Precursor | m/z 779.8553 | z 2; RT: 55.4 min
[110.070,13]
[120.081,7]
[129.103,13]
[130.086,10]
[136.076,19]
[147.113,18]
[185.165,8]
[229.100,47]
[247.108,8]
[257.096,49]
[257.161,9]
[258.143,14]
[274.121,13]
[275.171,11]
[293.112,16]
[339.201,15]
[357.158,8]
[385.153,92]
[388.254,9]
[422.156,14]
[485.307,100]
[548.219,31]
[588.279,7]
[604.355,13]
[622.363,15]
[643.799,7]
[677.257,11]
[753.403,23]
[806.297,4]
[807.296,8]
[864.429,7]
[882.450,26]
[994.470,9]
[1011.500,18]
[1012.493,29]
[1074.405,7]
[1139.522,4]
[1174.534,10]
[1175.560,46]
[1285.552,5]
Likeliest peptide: C[Pyro-carbamidomethyl]LQYEEMHPLQK 75%
Neutral mass: 1557.696 Da
Fragment matches: y(4) 485.307 | b(3) 385.153 | b(2) 257.096 | a(2) 229.100 | b(4) 548.219 | y(7) 882.450 | y(6) 753.403 | imm(Y) 136.076 | y(8) 1011.500 | y(1) 147.113 | internal-YE 293.112 | internal-PLQ 339.201 | y(5) 622.363 | internal-YEE 422.156 | y(2)-NH3 258.143 | y(1)-H2O 129.103 | imm(H) 110.070 | b(5) 677.257 | y(2) 275.171 | y(1)-NH3 130.086 | y(9) 1174.534 | y(2)-H2O 257.161 | y(3) 388.254 | y(8)-NH3 994.470 | a(3) 357.158 | b(8) 1074.405 | y(7)-H2O 864.429 | b(6) 806.297

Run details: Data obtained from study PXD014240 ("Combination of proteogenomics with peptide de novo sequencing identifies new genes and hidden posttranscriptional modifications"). The sample comes from Sordaria macrospora. Recorded for this sample: strain: R19027 (wild type); genotype: wild type; genome: PRJNA391581; material: mycelium; time: 7 days; medium: BMM liquid medium; method: trypsin digestion, pH 8. Proteolytic enzyme: trypsin.